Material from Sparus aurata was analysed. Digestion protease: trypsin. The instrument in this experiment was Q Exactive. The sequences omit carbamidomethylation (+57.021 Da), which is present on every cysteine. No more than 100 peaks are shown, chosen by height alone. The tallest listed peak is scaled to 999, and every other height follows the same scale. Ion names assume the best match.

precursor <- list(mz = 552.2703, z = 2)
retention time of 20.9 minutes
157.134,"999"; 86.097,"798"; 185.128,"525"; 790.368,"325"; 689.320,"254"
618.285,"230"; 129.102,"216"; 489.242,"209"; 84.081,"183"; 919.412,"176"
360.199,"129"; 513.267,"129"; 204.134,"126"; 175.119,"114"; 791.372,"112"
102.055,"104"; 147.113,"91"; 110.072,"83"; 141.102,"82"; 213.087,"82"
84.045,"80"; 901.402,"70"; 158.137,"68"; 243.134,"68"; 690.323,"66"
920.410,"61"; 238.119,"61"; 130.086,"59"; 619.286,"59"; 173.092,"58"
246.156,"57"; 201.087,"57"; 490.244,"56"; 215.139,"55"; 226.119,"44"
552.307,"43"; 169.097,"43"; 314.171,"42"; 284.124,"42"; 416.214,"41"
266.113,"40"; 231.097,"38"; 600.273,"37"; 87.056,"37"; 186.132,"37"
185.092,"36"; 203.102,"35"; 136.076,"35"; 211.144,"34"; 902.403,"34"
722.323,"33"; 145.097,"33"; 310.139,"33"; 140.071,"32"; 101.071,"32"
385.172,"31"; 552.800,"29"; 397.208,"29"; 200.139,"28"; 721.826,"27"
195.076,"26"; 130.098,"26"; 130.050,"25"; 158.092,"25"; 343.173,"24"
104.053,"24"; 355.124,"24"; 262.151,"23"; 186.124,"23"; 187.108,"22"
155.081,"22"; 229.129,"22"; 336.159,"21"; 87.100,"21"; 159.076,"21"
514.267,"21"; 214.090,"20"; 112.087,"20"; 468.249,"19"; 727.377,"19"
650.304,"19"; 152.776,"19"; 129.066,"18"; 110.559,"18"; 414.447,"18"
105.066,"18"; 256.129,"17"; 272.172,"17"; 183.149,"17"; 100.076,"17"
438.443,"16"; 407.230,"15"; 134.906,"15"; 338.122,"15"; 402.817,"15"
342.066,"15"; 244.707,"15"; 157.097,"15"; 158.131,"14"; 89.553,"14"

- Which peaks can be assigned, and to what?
  175.119 (y1), 246.156 (y2), 360.199 (y3), 489.242 (y4), 618.285 (y5), 689.320 (y6), 790.368 (y7), 919.412 (y8), 185.128 (b2), 314.171 (b3), 158.092 (y1-NH3), 229.129 (y2-NH3), 343.173 (y3-NH3), 600.273 (y5-H2O), 336.159 (y6-H2O++), 901.402 (y8-H2O), 397.208 (b4-H2O), 468.249 (b5-H2O), 157.134 (a2), 145.097 (int(TA-CO)), 155.081 (int(TA-H2O)), 173.092 (int(TA)), 201.087 (int(AE)), 203.102 (int(ET-CO)), 213.087 (int(ET-H2O)), 215.139 (int(LE-CO)), 231.097 (int(ET)), 243.134 (int(LE)), 84.045 (Imm-E-H2O), 86.097 (Imm-L/I), 87.056 (Imm-N), 102.055 (Imm-E), 112.087 (Imm-R-NH3), 87.100 (Imm-L/I isotope), 158.137 (a2 isotope), 186.132 (b2 isotope), 214.090 (int(ET-H2O) isotope), 490.244 (y4 isotope), 619.286 (y5 isotope), 690.323 (y6 isotope), 791.372 (y7 isotope), 902.403 (y8-H2O isotope), 920.410 (y8 isotope)

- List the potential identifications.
  ALETAEENAR
Confidence: 0.99
Next best: none